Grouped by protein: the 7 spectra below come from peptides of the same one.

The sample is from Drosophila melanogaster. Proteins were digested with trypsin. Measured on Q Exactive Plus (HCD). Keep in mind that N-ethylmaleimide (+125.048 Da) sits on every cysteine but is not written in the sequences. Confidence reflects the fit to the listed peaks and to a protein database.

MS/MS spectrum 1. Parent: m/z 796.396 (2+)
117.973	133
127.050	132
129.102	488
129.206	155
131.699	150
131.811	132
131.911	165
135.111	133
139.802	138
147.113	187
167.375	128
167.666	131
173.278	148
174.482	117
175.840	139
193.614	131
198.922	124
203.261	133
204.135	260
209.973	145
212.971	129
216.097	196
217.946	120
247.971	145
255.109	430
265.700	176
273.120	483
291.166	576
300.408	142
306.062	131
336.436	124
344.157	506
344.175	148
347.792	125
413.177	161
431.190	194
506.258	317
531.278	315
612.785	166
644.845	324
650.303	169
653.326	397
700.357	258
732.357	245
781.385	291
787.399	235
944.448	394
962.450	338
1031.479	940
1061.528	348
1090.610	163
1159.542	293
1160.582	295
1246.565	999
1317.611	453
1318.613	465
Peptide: STDKVVFDEHMRK (confidence 0.99)
Marked peaks: 147.11 [y1], 700.36 [y5], 962.45 [y7], 1061.53 [y8], 1160.58 [y9], 644.85 [y10++], 531.28 [b5], 129.10 [y1-H2O], 944.45 [y7-H2O], 787.40 [precursor-H2O++]
Probable second peptide in the scan: GSQASQSYQFSQSGK (2+), giving 204.14 [y2], 273.12 [b3], 291.17 [y3], 344.16 [b4], 431.19 [b5], 506.26 [y5], 653.33 [y6], 781.39 [y7], 1031.48 [y9], 1159.54 [y10], 1246.57 [y11], 1317.61 [y12]

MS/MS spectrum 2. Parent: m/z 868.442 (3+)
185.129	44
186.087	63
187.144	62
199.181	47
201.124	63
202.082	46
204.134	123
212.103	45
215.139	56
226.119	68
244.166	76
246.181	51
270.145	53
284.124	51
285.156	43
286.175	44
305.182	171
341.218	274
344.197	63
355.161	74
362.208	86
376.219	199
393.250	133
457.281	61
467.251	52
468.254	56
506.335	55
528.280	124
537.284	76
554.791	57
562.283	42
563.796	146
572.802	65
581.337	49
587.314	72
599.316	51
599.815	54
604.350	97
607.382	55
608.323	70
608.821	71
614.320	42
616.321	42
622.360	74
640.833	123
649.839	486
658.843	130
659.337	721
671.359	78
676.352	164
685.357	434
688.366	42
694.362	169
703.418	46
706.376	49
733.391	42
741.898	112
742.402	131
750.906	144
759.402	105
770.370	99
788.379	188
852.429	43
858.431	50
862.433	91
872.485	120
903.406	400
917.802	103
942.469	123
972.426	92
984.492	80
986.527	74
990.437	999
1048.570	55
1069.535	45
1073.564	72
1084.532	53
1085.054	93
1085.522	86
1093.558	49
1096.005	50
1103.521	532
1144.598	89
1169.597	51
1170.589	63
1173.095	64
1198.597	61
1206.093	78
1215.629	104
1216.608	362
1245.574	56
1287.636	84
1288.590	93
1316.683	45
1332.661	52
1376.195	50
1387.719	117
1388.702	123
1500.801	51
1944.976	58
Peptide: KATSAGATALNSAATALLSDEPGEATGK (confidence 0.99)
Marked peaks: 204.13 [y2], 305.18 [y3], 376.22 [y4], 562.28 [y6], 659.34 [y7], 788.38 [y8], 903.41 [y9], 990.44 [y10], 1103.52 [y11], 1216.61 [y12], 1287.64 [y13], 1388.70 [y14], 587.31 [b7], 688.37 [b8], 759.40 [b9], 872.49 [b10], 986.53 [b11], 1073.56 [b12], 537.28 [b12++], 1144.60 [b13], 572.80 [b13++], 1215.63 [b14], 608.32 [b14++], 1316.68 [b15], 658.84 [b15++], 1387.72 [b16], 694.36 [b16++], 1500.80 [b17], 750.91 [b17++], 1944.98 [b21], 770.37 [y8-H2O], 972.43 [y10-H2O], 285.16 [b7-H2O++], 528.28 [b12-H2O++], 563.80 [b13-H2O++], 1198.60 [b14-NH3], 599.32 [b14-H2O++], 649.84 [b15-H2O++], 685.36 [b16-H2O++], 741.90 [b17-H2O++], 862.43 [precursor-H2O+++], 185.13 [internal-AL], 201.12 [internal-LS], 202.08 [internal-NS], 284.12 [internal-EPG], 286.18 [internal-TAL], 355.16 [internal-PGEA], 599.82 [b14-H2O++ iso1], 608.82 [b14++ iso1], 742.40 [b17-H2O++ iso1]

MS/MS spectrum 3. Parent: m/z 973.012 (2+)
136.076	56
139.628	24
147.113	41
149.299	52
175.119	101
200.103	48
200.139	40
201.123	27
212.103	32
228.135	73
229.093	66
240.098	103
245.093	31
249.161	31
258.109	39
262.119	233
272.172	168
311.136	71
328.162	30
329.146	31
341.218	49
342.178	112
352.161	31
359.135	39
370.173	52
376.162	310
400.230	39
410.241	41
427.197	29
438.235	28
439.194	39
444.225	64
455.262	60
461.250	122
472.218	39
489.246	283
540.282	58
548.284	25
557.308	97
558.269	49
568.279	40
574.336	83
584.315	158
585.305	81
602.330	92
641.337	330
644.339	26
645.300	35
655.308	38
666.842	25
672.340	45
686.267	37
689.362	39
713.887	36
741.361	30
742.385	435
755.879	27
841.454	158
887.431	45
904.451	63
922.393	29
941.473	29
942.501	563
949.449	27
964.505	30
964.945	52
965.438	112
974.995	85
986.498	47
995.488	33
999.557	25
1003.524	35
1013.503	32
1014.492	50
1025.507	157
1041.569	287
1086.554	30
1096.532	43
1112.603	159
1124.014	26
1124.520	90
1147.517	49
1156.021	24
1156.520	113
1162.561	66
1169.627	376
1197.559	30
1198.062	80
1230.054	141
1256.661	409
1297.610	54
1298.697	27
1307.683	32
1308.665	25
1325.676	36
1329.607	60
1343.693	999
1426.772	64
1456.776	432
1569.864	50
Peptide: FNNLLSSGAVTVTGPSQPR (confidence 0.99)
Marked peaks: 175.12 [y1], 272.17 [y2], 400.23 [y3], 584.32 [y5], 641.34 [y6], 742.39 [y7], 841.45 [y8], 942.50 [y9], 1041.57 [y10], 1112.60 [y11], 1169.63 [y12], 1256.66 [y13], 1343.69 [y14], 1456.78 [y15], 1569.86 [y16], 262.12 [b2], 376.16 [b3], 489.25 [b4], 602.33 [b5], 689.36 [b6], 904.45 [b9], 1003.52 [b10], 1325.68 [y14-H2O], 245.09 [b2-NH3], 359.14 [b3-NH3], 472.22 [b4-NH3], 585.31 [b5-NH3], 887.43 [b9-NH3], 986.50 [b10-NH3], 1086.55 [b11-H2O], 461.25 [a4], 574.34 [a5], 964.51 [precursor-NH3++], 200.14 [internal-NL-CO], 201.12 [internal-LS], 228.14 [internal-NL], 229.09 [internal-NN], 341.22 [internal-NLL], 342.18 [internal-NNL], 370.17 [internal-GPSQ], 455.26 [internal-NNLL]

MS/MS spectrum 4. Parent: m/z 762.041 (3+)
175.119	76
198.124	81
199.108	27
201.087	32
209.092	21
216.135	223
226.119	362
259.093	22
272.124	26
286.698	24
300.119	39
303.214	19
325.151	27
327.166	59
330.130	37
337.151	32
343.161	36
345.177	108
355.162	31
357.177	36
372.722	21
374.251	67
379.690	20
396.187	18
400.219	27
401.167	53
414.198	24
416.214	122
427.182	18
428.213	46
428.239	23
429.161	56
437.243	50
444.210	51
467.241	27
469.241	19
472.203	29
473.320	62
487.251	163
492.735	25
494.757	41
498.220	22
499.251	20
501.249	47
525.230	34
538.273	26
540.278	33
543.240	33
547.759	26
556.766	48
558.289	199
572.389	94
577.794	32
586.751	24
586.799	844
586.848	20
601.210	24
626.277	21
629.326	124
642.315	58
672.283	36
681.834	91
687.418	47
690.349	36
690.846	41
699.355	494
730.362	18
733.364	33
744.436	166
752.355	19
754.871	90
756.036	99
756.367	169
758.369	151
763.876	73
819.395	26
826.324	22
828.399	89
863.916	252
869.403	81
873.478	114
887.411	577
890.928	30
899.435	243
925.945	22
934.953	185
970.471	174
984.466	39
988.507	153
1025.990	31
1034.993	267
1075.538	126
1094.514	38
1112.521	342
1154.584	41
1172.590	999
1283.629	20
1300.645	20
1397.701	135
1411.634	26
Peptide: SKEAAAAEEPQPSDEGDVVAKR (confidence 0.99)
Marked peaks: 175.12 [y1], 303.21 [y2], 374.25 [y3], 473.32 [y4], 572.39 [y5], 286.70 [y5++], 687.42 [y6], 744.44 [y7], 372.72 [y7++], 873.48 [y8], 437.24 [y8++], 988.51 [y9], 494.76 [y9++], 1075.54 [y10], 538.27 [y10++], 1172.59 [y11], 586.80 [y11++], 1300.65 [y12], 1397.70 [y13], 699.36 [y13++], 763.88 [y14++], 828.40 [y15++], 863.92 [y16++], 899.44 [y17++], 934.95 [y18++], 970.47 [y19++], 1034.99 [y20++], 216.14 [b2], 345.18 [b3], 416.21 [b4], 487.25 [b5], 558.29 [b6], 629.33 [b7], 758.37 [b8], 379.69 [b8++], 887.41 [b9], 444.21 [b9++], 984.47 [b10], 492.74 [b10++], 1112.52 [b11], 556.77 [b11++], 1411.63 [b14], 428.24 [y8-H2O++], 1154.58 [y11-H2O], 577.79 [y11-H2O++], 1283.63 [y12-NH3], 642.32 [y12-NH3++], 690.35 [y13-H2O++], 690.85 [y13-NH3++], 754.87 [y14-H2O++], 819.40 [y15-H2O++], 890.93 [y17-NH3++], 925.95 [y18-H2O++], 1025.99 [y20-H2O++], 198.12 [b2-H2O], 199.11 [b2-NH3], 327.17 [b3-H2O], 469.24 [b5-H2O], 540.28 [b6-H2O], 869.40 [b9-H2O], 1094.51 [b11-H2O], 547.76 [b11-H2O++], 756.04 [precursor-H2O+++], 756.37 [precursor-NH3+++], 201.09 [internal-EA], 226.12 [internal-PQ], 259.09 [internal-EE], 272.12 [internal-EAA], 300.12 [internal-PSD], 330.13 [internal-AEE], 337.15 [internal-EPQ-H2O], 343.16 [internal-EAAA], 355.16 [internal-EPQ], 400.22 [internal-KEAA], 401.17 [internal-AAEE], 427.18 [internal-AEEP], 429.16 [internal-PSDE], 525.23 [internal-PQPSD], 601.21 [internal-PSDEGD]

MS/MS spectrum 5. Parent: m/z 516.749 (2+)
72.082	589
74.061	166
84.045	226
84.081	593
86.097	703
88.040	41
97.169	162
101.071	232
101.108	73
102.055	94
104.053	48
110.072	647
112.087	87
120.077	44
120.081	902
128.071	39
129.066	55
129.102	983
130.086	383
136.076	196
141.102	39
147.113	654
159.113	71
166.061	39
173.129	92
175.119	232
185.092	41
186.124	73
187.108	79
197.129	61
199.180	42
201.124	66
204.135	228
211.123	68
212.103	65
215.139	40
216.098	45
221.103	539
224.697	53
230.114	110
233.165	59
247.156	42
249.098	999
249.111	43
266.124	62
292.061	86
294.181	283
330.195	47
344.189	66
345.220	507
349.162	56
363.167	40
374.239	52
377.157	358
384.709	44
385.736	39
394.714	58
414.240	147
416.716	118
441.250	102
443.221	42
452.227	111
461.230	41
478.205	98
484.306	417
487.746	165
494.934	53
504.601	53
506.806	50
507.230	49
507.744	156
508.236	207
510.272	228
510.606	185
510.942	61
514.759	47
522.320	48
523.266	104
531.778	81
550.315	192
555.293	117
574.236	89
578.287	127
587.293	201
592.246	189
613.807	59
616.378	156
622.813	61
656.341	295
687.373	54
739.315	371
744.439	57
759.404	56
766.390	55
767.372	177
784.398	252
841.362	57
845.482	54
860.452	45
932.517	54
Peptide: (pyro)-QHQTNFFK (confidence 0.99)
Marked peaks: 147.11 [y1], 294.18 [y2], 441.25 [y3], 555.29 [y4], 656.34 [y5], 784.40 [y6], 461.23 [y7++], 249.10 [b2], 377.16 [b3], 478.21 [b4], 592.25 [b5], 739.32 [b6], 129.10 [y1-H2O], 130.09 [y1-NH3], 766.39 [y6-H2O], 767.37 [y6-NH3], 452.23 [y7-H2O++], 574.24 [b5-H2O], 84.05 [a1], 221.10 [a2], 349.16 [a3], 507.74 [precursor-H2O++], 508.24 [precursor-NH3++], 212.10 [internal-QT-H2O], 216.10 [internal-TN], 230.11 [internal-QT], 266.12 [internal-HQ], 363.17 [internal-TNF], 74.06 [Imm-T], 84.08 [Imm-K-NH3], 101.07 [Imm-Q], 101.11 [Imm-K], 110.07 [Imm-H], 120.08 [Imm-F]

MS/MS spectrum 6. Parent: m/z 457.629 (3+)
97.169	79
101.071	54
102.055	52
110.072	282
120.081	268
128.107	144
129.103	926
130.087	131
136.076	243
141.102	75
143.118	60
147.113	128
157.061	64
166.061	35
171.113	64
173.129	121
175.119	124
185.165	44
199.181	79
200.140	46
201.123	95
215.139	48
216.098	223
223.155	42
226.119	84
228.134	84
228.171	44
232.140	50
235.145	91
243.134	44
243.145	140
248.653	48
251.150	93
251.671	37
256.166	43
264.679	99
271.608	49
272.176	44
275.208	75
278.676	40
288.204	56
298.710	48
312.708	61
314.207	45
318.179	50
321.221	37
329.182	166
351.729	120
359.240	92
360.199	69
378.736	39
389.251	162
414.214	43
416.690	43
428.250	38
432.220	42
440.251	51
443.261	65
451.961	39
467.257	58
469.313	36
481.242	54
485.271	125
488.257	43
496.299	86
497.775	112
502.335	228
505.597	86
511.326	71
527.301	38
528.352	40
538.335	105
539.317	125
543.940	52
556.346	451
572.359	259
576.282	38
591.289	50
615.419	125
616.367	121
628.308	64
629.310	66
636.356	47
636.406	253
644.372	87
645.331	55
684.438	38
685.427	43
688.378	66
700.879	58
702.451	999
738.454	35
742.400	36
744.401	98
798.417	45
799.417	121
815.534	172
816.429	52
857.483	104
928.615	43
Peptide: VKTNLISLLNKK (confidence 0.99)
Marked peaks: 147.11 [y1], 275.21 [y2], 389.25 [y3], 502.34 [y4], 251.67 [y4++], 615.42 [y5], 702.45 [y6], 351.73 [y6++], 815.53 [y7], 928.62 [y8], 572.36 [y10++], 636.41 [y11++], 228.17 [b2], 443.26 [b4], 556.35 [b5], 278.68 [b5++], 378.74 [b7++], 129.10 [y1-H2O], 130.09 [y1-NH3], 684.44 [y6-H2O], 685.43 [y6-NH3], 538.34 [b5-H2O], 539.32 [b5-NH3], 738.45 [b7-H2O], 528.35 [a5], 314.21 [internal-LIS], 329.18 [internal-TNL], 428.25 [internal-NLIS], 469.31 [internal-LLNK]

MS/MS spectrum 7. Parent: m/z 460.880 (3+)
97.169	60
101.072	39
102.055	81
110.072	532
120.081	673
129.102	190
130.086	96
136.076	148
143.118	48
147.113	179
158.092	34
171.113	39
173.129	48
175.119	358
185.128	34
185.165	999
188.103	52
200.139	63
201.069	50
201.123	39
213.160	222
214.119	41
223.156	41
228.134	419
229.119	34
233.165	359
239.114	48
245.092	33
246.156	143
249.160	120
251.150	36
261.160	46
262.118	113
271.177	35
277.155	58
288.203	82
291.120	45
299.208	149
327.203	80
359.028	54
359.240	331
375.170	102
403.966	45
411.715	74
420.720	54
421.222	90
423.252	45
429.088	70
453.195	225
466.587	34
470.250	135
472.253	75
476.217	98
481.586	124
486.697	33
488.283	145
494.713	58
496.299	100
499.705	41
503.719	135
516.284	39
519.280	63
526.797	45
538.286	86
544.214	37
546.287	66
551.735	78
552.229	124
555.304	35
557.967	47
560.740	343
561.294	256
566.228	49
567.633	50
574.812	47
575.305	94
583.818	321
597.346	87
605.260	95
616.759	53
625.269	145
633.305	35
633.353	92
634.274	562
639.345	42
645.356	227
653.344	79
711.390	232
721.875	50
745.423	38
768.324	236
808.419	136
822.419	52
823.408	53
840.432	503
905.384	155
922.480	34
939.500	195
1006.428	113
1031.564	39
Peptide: LFNTHYETCK (confidence 0.99)
Marked peaks: 147.11 [y1], 375.17 [y2], 476.22 [y3], 605.26 [y4], 768.32 [y5], 905.38 [y6], 453.20 [y6++], 1006.43 [y7], 503.72 [y7++], 560.74 [y8++], 634.27 [y9++], 261.16 [b2], 129.10 [y1-H2O], 130.09 [y1-NH3], 494.71 [y7-H2O++], 551.74 [y8-H2O++], 552.23 [y8-NH3++], 625.27 [y9-H2O++], 233.17 [a2], 102.06 [Imm-E], 110.07 [Imm-H], 120.08 [Imm-F], 136.08 [Imm-Y]
Probable second peptide in the scan: IVGGLVENTHIAR (3+), giving 175.12 [y1], 213.16 [b2], 246.16 [y2], 327.20 [b4], 359.24 [y3], 496.30 [y4], 597.35 [y5], 711.39 [y6], 840.43 [y7], 939.50 [y8]

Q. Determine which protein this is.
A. LD15904p (pzg, Q9VP57).

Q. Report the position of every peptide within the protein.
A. FNNLLSSGAVTVTGPSQPR (13-31), VKTNLISLLNKK (151-162), LFNTHYETCK (253-262), STDKVVFDEHMRK (367-379), QHQTNFFK (409-416), KATSAGATALNSAATALLSDEPGEATGK (520-547), SKEAAAAEEPQPSDEGDVVAKR (710-731).

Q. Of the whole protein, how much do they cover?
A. 112 out of 996 residues (11%).